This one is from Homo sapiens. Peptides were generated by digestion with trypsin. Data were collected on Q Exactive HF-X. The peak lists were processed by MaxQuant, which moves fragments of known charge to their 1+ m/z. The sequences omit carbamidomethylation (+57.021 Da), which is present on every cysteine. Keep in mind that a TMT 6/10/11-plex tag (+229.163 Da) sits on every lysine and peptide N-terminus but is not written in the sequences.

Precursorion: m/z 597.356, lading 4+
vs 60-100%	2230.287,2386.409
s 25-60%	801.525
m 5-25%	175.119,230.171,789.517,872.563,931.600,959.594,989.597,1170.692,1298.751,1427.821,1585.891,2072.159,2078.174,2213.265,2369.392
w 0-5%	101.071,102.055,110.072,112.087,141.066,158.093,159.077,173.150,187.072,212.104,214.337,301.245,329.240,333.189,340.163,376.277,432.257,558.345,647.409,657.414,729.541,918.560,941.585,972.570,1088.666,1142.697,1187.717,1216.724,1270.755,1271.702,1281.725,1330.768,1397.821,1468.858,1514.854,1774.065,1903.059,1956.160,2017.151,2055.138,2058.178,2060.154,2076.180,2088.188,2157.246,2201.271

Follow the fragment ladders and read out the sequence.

For the precursor at m/z 597.356 in charge state 4+, the neutral mass is 2385.395 Da.

Start at 19.018 (water plus a proton) and follow the y series from the C-terminus:
y1 175.119: +156.101 = R
y3 333.189: +158.070 = tentatively A + S, or G + T, order unknown
y4 432.257: +99.068 = V
y5 789.517: +357.260 = K(+229.16)
y6 918.560: +129.043 = E
y7 989.597: +71.037 = A
y8 1088.666: +99.069 = V
y9 1216.724: +128.058 = Q
y10 1330.768: +114.044 = N
y11 1427.821: +97.053 = P
y12 1514.854: +87.033 = S
y13 1585.891: +71.037 = A
y15 2058.178: +472.287 = tentatively D + K(+229.16), order unknown
Beyond the last y ion, up to the whole peptide (MH+): 328.22 = V with the terminal +229.16

b series, N-terminal end first, starting from the mass of a proton (1.007):
b1 329.240: +328.233 = V with the terminal +229.16
b3 801.525: +472.285 = tentatively D + K(+229.16), order unknown
b4 872.563: +71.038 = A
b5 959.594: +87.031 = S
b7 1170.692: +211.098 = tentatively N + P, order unknown
b8 1298.751: +128.059 = Q
b9 1397.821: +99.070 = V
b10 1468.858: +71.037 = A

The steps fix V<gap 472.285>ASPNQVAEKV<gap 158.070>R, where a mass stands for residues that they leave open.

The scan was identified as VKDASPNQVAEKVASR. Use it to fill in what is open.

K[+229.1629]D weighs 472.285, for the gap of 472.285.
AS weighs 158.069, for the gap of 158.070.
Total: 2385.395 Da calculated, 2385.395 Da from the precursor.

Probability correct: 99%
Fragment ions: parent = 2386.409; b(3) = 801.525; tag ion = 230.171; b(5) = 959.594; b(7) = 1170.692; b(8) = 1298.751; y(1) = 175.119; y(11) = 1427.821; y(7) = 989.597; b(4) = 872.563; y(13) = 1585.891; a(5) = 931.600; y(5) = 789.517; y(8) = 1088.666; a(8) = 1270.755; y(15) = 2058.178; y(12) = 1514.854; y(6) = 918.560; b(9) = 1397.821; b(5)-H2O = 941.585; a(1) = 301.245; b(1) = 329.240; y(3) = 333.189; int. PNQ = 340.163; y(9) = 1216.724; int. AEK = 558.345; imm Q = 101.071; y(10) = 1330.768; int. VAEK = 657.414; a(7) = 1142.697; b(8)-NH3 = 1281.725; y(1)-NH3 = 158.093; imm R-NH3 = 112.087; imm E = 102.055; y(7)-NH3 = 972.570; b(10) = 1468.858; y(4) = 432.257